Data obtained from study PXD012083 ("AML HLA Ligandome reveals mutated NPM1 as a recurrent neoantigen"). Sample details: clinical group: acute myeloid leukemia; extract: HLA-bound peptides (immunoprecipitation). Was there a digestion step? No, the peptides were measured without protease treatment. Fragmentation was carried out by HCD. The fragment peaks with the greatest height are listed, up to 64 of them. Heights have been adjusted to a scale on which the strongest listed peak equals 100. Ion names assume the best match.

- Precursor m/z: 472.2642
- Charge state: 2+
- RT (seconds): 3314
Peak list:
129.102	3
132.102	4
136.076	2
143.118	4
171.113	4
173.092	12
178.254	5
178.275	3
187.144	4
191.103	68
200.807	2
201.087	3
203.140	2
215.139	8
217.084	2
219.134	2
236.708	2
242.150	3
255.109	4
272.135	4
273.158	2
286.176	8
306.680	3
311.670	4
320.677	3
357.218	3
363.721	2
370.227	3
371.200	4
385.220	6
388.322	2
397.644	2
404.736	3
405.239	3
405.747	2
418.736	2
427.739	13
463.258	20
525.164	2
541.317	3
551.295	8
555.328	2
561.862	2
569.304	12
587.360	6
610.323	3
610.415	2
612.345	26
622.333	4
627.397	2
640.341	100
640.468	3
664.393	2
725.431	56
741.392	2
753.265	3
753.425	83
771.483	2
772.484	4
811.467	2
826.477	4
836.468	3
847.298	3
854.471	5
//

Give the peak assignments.
y2 +TA at 191.103 | b2 +DR at 272.135 | b3 +L at 385.220 | b5 +PS at 569.304 | b6 +A at 640.341 | b6^2 at 320.677 | b7 +L at 753.425 | b8 +T at 854.471 | b8^2 at 427.739 | y2-H2O at 173.092 | y3-H2O at 286.176 | y8-NH3 at 811.467 | y8-H2O^2 at 405.747 | b2-NH3 at 255.109 | b5-H2O at 551.295 | b6-H2O at 622.333 | b6-H2O^2 at 311.670 | b8-H2O at 836.468 | b8-H2O^2 at 418.736 | a6 at 612.345 | a7 at 725.431 | a8 at 826.477 | parent-H2O^2 at 463.258 | int LT-CO at 187.144 | int LT at 215.139

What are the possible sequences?
DRLPSALTA (high)